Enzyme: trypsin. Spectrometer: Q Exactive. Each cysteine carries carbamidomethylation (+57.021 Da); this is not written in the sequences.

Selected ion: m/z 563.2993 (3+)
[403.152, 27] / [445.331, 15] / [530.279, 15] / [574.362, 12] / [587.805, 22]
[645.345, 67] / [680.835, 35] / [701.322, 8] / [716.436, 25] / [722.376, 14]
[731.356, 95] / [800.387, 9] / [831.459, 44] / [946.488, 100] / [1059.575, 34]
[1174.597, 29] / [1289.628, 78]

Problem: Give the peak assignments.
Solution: y5 at 574.362, y7 +AA at 716.436, y8 +D at 831.459, y9 +D at 946.488, y10 +L at 1059.575, y11 +D at 1174.597, y11^2+ at 587.805, y12 +D at 1289.628, y13^2+ +A at 680.835, y14^2+ +T at 731.356

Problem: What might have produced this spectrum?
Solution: LITADDLDDAAEKAVK (confidence 0.99)

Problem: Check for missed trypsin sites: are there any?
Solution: Missed cleavage count: 1; located after K13.